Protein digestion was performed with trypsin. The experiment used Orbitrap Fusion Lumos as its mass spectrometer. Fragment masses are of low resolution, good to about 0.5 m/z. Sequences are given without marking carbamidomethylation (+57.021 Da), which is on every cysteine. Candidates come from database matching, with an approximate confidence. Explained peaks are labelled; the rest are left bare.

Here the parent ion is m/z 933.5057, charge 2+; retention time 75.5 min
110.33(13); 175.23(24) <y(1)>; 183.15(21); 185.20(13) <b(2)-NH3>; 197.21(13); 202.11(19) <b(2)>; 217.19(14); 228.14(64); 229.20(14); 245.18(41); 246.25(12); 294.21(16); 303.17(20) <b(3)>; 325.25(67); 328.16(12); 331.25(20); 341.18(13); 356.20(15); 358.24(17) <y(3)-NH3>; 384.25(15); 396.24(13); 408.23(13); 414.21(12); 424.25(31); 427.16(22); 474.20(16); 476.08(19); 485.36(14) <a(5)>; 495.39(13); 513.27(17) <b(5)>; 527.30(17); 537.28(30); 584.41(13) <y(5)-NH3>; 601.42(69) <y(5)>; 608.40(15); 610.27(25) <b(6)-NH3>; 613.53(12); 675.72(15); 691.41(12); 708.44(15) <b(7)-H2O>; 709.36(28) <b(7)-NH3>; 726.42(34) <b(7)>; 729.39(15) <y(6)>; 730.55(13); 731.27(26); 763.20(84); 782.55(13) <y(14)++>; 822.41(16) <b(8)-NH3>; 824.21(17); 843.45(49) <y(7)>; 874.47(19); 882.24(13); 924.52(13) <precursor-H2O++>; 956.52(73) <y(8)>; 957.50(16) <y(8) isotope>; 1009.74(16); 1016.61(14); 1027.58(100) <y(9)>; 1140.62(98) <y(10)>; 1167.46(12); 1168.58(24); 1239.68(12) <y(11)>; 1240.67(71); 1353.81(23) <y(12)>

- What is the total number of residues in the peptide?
  The peptide has 17 residues.

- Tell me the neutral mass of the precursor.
  From (m/z − 1.00728) × 2 we get 1864.997 Da.

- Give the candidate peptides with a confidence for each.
  1) SNTPLNVLALNQPETVR (0.99)

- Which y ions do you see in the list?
  y1, y5, y6, y7, y8, y9, y10, y11, y12 and y14.

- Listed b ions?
  b2, b3, b5 and b7.

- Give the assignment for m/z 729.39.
  The ion y(6) accounts for m/z 729.39: the last 6 residues (QPETVR), charge 1+.